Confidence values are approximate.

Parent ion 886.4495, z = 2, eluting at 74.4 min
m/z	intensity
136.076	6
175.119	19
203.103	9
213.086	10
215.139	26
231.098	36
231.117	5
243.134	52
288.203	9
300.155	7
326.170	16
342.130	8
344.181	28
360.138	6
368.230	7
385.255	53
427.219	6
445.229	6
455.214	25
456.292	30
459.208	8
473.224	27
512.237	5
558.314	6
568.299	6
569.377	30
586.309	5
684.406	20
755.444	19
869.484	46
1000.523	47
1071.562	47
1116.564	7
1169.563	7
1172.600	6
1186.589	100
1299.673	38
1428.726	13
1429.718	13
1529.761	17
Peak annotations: 1186.589 -> y11, 385.255 -> y3, 243.134 -> b2, 1071.562 -> y10, 1000.523 -> y9, 869.484 -> y8, 1299.673 -> y12, 231.098 -> ET internal, 456.292 -> y4, 569.377 -> y5, 344.181 -> b3, 473.224 -> b4, 215.139 -> a2, 455.214 -> b4-H2O, 684.406 -> y6, 175.119 -> y1, 755.444 -> y7, 1529.761 -> y14, 326.170 -> b3-H2O, 1429.718 -> y13 isotope, 1428.726 -> y13, 213.086 -> ET-H2O internal, 203.103 -> ET-CO internal, 288.203 -> y2, 459.208 -> TEID internal, 342.130 -> ETE-H2O internal, 300.155 -> IDA internal, 1169.563 -> y11-NH3, 368.230 -> y3-NH3, 360.138 -> ETE internal, 445.229 -> a4, 568.299 -> b5-H2O, 558.314 -> a5, 586.309 -> b5
First choice: LETEIDAMNADLAPLR
ID confidence: secure
Competing matches: none in contention
Formula: C75H126N20O27S | Cleavages seen: 14 of 15 | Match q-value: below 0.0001 | Organism: Paracoccus denitrificans | Precursor neutral mass: 1770.884 Da

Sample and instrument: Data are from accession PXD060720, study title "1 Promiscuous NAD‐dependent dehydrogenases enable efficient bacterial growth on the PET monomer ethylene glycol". Sample from Paracoccus denitrificans SD1. Sample details: material: cells. For digestion, trypsin was used. Mass spectrometer Orbitrap Exploris 480, fragmentation HCD.